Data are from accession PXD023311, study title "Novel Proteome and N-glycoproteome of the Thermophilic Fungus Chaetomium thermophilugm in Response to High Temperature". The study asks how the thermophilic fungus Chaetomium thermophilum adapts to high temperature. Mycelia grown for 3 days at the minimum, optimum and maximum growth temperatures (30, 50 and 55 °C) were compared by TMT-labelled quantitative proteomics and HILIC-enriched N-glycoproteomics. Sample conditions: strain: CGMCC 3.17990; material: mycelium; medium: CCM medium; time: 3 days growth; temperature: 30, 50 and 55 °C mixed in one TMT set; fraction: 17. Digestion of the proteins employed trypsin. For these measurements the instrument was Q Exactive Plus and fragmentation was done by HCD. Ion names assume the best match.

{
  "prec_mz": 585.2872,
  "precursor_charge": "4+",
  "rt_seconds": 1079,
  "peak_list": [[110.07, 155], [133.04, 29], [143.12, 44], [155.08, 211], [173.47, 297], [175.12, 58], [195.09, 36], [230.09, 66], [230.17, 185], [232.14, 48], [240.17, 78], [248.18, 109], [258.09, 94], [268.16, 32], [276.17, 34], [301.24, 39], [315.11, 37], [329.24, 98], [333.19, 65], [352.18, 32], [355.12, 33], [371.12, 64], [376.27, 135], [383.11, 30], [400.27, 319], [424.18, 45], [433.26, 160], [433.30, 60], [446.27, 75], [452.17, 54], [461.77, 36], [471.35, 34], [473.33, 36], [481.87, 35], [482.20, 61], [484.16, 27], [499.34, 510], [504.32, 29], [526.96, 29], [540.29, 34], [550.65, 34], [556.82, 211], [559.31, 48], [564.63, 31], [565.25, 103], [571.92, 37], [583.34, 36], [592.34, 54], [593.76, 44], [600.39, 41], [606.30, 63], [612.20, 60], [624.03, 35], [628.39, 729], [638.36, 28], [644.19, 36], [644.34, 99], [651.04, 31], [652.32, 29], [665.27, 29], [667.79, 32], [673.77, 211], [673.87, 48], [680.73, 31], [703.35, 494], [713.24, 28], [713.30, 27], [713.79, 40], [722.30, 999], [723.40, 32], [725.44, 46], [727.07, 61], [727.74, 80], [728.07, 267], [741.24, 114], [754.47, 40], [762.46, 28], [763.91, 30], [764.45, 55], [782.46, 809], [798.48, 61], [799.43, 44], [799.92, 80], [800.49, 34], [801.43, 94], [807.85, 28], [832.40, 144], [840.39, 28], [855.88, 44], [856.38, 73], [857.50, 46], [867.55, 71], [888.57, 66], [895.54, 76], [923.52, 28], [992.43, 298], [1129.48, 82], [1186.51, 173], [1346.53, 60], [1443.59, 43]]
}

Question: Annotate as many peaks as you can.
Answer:
ion	m/z
y1 +R	175.12
y2 +G	232.14
y3 +T	333.19
y4 +L	446.27
y5 +C[+57.0215]	606.30
y6 +P	703.35
y6^2	352.18
y7 +E	832.40
y8 +C[+57.0215]	992.43
y9 +H	1129.48
y9^2	565.25
y10 +G	1186.51
y10^2	593.76
y11 +C[+57.0215]	1346.53
y11^2	673.77
y12 +P	1443.59
y12^2	722.30
y12^3	481.87
y15^2 +PGI	855.88
b1 +[+229.1629]-V	329.24
b2 +A	400.27
b3 +V	499.34
b4 +E	628.39
b5 +P	725.44
b6 +G	782.46
b7 +I	895.54
y12-18^2	713.30
y12-17^2	713.79
b6-18	764.45
a1	301.24
a3	471.35
a4	600.39
a6	754.47
a7	867.55
internal PG	155.08
internal GH	195.09
internal PC[+57.0215]-28	230.09
internal PC[+57.0215]	258.09
internal PGI	268.16
internal PC[+57.0215]G	315.11
internal C[+57.0215]GH	355.12
internal PC[+57.0215]GH	452.17
internal GHC[+57.0215]E	484.16
internal PC[+57.0215]GHC[+57.0215]	612.20
internal PC[+57.0215]GHC[+57.0215]E	741.24
immonium H	110.07
immonium C(cam)	133.04
tag ion	230.17
y12^3 M+1	482.20
y15^2 M+1	856.38

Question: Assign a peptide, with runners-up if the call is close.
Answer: [+229.1629]-VAVEPGIPC[+57.0215]GHC[+57.0215]EPC[+57.0215]LTGR
Match confidence: high, 99%
Could also be: n/a

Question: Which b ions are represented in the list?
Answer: b1, b2, b3, b4, b5, b6 and b7.

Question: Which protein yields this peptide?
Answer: L-arabinitol 4-dehydrogenase (CTHT_0058340, G0SCT3, Chaetomium thermophilum), residues 116 to 134.